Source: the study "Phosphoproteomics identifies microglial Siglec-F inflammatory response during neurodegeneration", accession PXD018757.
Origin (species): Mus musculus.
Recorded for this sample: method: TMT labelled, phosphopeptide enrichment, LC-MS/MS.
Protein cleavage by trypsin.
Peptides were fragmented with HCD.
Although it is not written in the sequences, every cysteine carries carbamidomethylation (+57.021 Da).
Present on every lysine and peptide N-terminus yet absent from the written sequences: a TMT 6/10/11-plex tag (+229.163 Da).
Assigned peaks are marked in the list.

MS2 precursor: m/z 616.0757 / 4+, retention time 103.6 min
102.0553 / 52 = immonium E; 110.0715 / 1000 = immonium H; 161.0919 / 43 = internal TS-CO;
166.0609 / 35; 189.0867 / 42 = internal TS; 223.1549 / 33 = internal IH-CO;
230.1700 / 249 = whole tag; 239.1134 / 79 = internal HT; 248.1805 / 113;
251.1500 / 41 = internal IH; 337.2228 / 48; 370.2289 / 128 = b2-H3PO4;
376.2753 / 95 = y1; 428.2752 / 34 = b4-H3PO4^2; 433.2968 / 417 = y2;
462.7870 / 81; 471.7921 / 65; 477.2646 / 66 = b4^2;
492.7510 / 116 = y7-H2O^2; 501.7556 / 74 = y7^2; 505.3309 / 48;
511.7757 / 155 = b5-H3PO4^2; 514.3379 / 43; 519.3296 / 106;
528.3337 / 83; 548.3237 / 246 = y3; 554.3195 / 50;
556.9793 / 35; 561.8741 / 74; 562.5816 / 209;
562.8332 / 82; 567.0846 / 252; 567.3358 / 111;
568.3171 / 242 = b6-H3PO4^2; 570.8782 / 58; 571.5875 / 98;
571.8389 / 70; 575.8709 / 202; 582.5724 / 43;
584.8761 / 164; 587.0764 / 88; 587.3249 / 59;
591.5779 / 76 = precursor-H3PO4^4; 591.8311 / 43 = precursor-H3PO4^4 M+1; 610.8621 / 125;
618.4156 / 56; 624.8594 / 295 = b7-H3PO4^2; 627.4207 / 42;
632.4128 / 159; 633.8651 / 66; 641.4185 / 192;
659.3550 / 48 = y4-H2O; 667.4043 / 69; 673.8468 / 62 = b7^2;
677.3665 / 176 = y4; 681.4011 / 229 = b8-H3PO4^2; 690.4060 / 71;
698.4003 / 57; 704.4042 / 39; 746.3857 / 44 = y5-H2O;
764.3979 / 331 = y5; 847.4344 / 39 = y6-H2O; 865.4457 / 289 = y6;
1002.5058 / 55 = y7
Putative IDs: {"GT[+79.9663]QKS[+79.9663]IIIHTSEDGK": "confident, 98%"}
Elemental formula: C92[13C]12H178N23[15N]3O37P2
Calculated monoisotopic mass: 2460.2635 Da
Error: +4.1 ppm
Intensity explained: 61%
Cleavages seen: 9 of 14
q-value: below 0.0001
From protein: Cannabinoid receptor 1 (Cnr1, P47746)
Position in protein: 313-327